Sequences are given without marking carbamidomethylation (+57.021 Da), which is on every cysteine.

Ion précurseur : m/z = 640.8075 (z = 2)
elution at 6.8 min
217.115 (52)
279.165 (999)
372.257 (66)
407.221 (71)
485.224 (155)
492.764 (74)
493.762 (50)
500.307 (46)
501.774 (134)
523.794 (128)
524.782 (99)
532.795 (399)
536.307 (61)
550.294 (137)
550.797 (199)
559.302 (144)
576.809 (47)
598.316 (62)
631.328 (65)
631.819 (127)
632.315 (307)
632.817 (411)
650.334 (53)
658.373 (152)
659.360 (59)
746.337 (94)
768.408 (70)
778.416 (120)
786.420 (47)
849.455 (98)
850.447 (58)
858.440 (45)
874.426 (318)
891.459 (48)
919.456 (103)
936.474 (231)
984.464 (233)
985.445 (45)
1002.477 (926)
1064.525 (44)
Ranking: {"SEQSAKDKQPY": 0.99}
Mods: none | Formula: C54H85N15O21 | Explained intensity: 58% | Backbone bonds with an ion: 9 of 10 | Protein: High mobility group protein B2 (HMGB2, P26583) | Species: Homo sapiens | Observed mass: 1279.600 Da | Residues whose order the peaks leave open: S1-E2
Matched peaks: 492.764: b9-H2O 2+; 532.795: y9 2+; 550.294: b10 2+; 631.328: b6; 631.819: precursor-H2O 2+; 632.315: precursor-NH3 2+; 632.817: precursor-NH3 2+ M+1; 650.334: y5; 746.337: b7; 778.416: y6; 849.455: y7; 850.447: y7 M+1; 874.426: b8; 919.456: y8-NH3; 936.474: y8; 984.464: b9-H2O; 985.445: b9-NH3; 1002.477: b9; 1064.525: y9

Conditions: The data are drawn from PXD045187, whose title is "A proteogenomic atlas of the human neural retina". The sample material stems from Homo sapiens. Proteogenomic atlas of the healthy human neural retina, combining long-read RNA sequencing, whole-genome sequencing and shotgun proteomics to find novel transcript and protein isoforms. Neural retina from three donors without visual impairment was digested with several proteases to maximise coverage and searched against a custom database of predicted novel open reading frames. Sample details: material: neural retina; clinical group: healthy (no visual impairment). Digested with chymotrypsin. Recorded on timsTOF Pro 2.